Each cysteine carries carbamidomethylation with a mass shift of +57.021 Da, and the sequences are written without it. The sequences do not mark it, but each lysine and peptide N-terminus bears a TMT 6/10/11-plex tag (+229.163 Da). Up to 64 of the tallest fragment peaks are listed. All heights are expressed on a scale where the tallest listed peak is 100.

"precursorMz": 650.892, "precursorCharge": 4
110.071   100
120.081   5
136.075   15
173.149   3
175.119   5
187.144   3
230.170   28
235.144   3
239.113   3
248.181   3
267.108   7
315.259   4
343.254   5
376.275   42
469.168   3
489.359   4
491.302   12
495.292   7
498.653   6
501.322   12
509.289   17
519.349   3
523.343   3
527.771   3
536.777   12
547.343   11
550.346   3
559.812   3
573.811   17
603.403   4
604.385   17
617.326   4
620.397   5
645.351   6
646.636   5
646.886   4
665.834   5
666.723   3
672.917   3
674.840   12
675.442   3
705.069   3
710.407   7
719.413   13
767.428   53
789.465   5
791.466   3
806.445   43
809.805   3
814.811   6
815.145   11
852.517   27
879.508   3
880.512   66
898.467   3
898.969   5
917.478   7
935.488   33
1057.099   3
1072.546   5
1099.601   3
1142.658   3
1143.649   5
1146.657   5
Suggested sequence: IKETVKDFYGENIK
Chance of being right: 0.99
Runners-up: none
PTMs: only the fixed ones | Elemental formula: C109[13C]16H202N22[15N]4O32 | Calculated monoisotopic mass: 2599.5397 Da | Matched intensity: 19% | Bonds covered: 7 of 13 | Order not shown by the fragments: K2-D7, G10-E11
Identified fragments: Imm-F at 120.08; Imm-Y at 136.08; cleaved tag at 230.17; a1 at 315.26; b1 at 343.25; y1 at 376.28; y2 at 489.36; b7(3+) at 501.32; b8(3+) at 550.35; y3 at 603.40; prec-NH3(4+) at 646.64; prec-NH3(4+) isotope at 646.89; b11(3+) at 666.72; y5 at 789.47; y7 at 1099.60
Probably mixed in: LGFYGLHESDLDK, charge 3, m/z 651.36; its peaks: y2 at 491.30; b3 at 547.34; y3 at 604.39; b4 at 710.41; y4 at 719.41; b5 at 767.43; y5 at 806.45; b6 at 880.51; y6 at 935.49; y7 at 1072.55

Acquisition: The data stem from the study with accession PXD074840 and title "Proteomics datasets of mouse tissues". Taxonomy: Mus musculus. Sample conditions: strain: C57BL/6N; sex: male and female mixed in TMT set. Protein digestion was performed with trypsin. Mass spectrometer: Orbitrap Exploris 240. Fragmentation method: HCD.